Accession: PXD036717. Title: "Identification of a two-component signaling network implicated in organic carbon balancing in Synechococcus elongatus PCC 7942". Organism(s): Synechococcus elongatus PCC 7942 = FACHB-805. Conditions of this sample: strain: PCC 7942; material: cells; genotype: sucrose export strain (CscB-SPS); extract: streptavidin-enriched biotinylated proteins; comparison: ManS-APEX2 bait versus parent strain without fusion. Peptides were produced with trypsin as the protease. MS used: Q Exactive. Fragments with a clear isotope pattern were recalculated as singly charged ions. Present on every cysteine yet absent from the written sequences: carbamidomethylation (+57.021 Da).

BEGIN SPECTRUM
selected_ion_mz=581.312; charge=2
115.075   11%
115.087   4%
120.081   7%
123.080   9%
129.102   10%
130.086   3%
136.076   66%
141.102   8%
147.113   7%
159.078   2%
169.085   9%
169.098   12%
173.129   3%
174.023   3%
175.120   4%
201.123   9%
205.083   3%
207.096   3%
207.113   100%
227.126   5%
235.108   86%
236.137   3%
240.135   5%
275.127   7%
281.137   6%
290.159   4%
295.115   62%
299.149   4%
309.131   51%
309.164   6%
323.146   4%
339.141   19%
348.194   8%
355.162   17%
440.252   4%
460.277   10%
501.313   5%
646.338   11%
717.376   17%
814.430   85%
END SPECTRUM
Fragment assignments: 147.11 y1, 460.28 y4, 646.34 y6, 717.38 y7, 814.43 y8, 235.11 b2, 348.19 b3, 129.10 y1-H2O, 130.09 y1-NH3, 207.11 a2, 141.10 internal PA-CO, 169.10 internal PA, 240.14 internal PAA, 355.16 internal PAAD, 136.08 Imm-Y
Likeliest peptide: AYLPAADLAEK - very high, 99%
Modified residues: none
Calculated mass: 1160.6077 Da
Share of listed intensity explained: 64%
Cleavages seen: 6 of 10
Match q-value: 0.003
Protein match: Elongator protein 3/MiaB/NifB (Synpcc7942_0877, Q31PW2)
Position in protein: 73-83
Protein's organism: Synechococcus elongatus
Order not fixed by the main ion series: A1-Y2, A6-D7, L8-E10